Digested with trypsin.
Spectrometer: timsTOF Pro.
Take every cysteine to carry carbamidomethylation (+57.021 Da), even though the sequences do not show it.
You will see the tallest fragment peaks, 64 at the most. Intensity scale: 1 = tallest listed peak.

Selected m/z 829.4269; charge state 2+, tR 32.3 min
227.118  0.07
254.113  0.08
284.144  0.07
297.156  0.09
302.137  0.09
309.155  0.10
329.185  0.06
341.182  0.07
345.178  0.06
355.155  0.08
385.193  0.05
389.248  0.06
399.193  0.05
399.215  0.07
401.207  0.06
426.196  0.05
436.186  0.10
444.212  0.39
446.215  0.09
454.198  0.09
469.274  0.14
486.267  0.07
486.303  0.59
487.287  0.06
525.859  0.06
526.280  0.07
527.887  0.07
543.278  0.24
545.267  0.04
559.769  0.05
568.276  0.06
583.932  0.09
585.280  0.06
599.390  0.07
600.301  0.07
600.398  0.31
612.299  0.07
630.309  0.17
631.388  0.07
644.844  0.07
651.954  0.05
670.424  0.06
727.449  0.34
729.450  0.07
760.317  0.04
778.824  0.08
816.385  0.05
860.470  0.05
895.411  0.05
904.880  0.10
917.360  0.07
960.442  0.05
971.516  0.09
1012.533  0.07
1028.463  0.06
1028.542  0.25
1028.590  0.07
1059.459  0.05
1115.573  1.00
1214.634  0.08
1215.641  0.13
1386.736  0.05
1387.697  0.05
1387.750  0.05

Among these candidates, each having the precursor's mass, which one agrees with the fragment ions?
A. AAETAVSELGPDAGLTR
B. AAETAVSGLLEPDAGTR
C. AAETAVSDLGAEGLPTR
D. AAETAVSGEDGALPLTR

D.

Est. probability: 99%
Matched peaks: b3-18 at 254.113; internal-AET at 302.137; y3 at 389.248; b5-18 at 426.196; b5 at 444.212; y4-17 at 469.274; y9^2 at 486.267; y4 at 486.303; b6 at 543.278; y5 at 599.390; b7-18 at 612.299; b7 at 630.309; y6 at 670.424; y7 at 727.449; b9 at 816.385; y9 at 971.516; y10 at 1028.542; b12 at 1059.459; y11 at 1115.573; y12 at 1214.634; y14 at 1386.736; y14+i at 1387.750